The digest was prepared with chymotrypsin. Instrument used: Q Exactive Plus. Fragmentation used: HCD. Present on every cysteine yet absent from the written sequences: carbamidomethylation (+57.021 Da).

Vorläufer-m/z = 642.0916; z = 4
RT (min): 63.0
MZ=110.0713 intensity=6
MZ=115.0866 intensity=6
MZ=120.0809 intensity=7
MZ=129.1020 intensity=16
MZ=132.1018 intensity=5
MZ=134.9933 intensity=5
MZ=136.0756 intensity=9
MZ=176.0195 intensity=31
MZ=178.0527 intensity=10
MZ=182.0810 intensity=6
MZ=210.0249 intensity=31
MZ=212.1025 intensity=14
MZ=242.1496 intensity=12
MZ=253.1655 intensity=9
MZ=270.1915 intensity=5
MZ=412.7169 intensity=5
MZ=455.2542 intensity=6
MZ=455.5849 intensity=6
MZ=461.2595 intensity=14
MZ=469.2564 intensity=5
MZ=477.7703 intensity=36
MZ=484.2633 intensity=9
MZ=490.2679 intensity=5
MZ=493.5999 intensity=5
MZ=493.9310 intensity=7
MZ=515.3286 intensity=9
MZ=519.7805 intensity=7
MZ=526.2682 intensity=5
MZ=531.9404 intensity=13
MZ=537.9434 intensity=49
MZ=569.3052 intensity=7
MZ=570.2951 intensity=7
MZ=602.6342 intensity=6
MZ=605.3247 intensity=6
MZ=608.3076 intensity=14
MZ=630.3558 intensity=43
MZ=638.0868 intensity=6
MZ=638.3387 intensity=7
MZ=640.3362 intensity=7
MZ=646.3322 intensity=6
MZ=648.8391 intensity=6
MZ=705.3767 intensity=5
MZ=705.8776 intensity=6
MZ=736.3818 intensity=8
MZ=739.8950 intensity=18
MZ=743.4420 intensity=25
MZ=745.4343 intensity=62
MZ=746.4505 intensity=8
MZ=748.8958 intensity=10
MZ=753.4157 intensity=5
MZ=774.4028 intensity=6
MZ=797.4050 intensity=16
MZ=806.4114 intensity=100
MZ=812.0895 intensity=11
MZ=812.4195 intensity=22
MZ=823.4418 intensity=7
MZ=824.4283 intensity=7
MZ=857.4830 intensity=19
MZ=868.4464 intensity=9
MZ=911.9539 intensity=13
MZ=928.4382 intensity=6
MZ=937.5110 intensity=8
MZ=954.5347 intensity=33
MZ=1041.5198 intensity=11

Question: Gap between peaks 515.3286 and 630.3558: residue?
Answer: The distance between the peaks is 115.0272, which fits the residue mass of aspartate (D), 115.0269.

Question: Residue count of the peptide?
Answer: It contains 22 residues.

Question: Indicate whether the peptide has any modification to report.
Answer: None.

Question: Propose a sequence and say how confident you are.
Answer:
- IRPSDRNQKNSLSDPNIDRINL: 0.99

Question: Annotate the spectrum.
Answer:
132.1018 → y1
212.1025 → internal PN
253.1655 → b2-17
270.1915 → b2
469.2564 → y8-17^2+
477.7703 → y8^2+
515.3286 → y4
537.9434 → b14^3+
569.3052 → b5
570.2951 → b15^3+
605.3247 → b10^2+
608.3076 → b16^3+
630.3558 → y5
648.8391 → b11^2+
705.3767 → b12^2+
705.8776 → b12^2+ isotope
736.3818 → b19^3+
739.8950 → b13-18^2+
743.4420 → y6
748.8958 → b13^2+
797.4050 → b14-18^2+
806.4114 → b14^2+
812.0895 → b21^3+
812.4195 → b21^3+ isotope
857.4830 → y7
911.9539 → b16^2+
937.5110 → y8-17
954.5347 → y8